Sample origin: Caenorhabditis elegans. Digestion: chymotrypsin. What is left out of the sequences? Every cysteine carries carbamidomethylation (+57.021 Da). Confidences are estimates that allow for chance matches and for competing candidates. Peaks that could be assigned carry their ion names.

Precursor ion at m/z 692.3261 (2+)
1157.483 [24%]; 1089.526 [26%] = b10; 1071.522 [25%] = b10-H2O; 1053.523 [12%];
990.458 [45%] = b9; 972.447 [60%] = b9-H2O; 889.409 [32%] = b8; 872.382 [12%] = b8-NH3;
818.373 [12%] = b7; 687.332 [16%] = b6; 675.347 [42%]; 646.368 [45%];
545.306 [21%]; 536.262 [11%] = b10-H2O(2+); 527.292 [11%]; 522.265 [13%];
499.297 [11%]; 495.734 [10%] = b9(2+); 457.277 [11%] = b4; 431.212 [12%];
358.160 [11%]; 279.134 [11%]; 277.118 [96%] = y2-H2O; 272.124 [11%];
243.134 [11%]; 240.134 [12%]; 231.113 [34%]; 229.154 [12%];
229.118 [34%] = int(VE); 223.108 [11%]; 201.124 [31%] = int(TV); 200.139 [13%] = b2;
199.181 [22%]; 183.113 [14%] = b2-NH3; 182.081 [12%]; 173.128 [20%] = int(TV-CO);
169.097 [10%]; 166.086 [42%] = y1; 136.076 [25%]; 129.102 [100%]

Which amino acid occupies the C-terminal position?
F, that is, phenylalanine.

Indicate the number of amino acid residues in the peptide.
Peptide length = 12 residues.

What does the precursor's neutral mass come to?
1382.638 Da, calculated as (m/z − 1.00728) × 2.

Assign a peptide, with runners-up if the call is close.
KAEKDDMATVEF (very high)

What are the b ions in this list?
b2, b4, b6, b7, b8, b9 and b10.

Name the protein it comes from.
RNA helicase (CELE_F33D11.10, O44781), residues 5 to 16.

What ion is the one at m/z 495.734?
At m/z 495.734 the ion is b9(2+), which denotes the first 9 residues (KAEKDDMAT), charge 2+.